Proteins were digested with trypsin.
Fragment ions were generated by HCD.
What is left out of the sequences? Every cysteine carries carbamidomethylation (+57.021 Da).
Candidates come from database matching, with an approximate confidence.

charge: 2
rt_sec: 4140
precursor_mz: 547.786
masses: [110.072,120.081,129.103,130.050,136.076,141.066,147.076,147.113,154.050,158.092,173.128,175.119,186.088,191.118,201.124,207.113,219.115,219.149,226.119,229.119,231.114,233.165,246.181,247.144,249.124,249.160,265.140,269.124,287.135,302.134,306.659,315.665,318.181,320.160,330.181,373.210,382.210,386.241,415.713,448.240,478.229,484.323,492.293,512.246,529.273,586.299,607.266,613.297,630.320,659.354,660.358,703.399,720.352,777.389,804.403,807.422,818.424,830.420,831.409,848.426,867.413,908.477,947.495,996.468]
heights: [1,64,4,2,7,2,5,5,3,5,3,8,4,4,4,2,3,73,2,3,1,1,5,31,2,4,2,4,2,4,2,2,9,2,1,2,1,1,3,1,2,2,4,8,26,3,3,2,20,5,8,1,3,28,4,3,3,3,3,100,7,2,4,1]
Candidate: FVAFTPQER
Est. probability: 99%
Mods: none
Chemical formula: C51H75N13O14
Bonds covered: 6 of 8
Precursor neutral mass: 1093.557 Da
Specificity: one end was not made by the enzyme
Assigned peaks: 120.081 = immonium F, 158.092 = y1-NH3, 175.119 = y1, 219.149 = a2, 226.119 = int. PQ, 231.114 = int. FT-H2O, 247.144 = b2, 249.124 = int. FT, 265.140 = y4²⁺, 287.135 = y2-NH3, 306.659 = y5-H2O²⁺, 315.665 = y5²⁺, 318.181 = b3, 320.160 = int. AFT, 415.713 = y7-H2O²⁺, 512.246 = y4-NH3, 529.273 = y4, 613.297 = y5-NH3, 630.320 = y5, 777.389 = y6, 830.420 = y7-H2O, 848.426 = y7, 947.495 = y8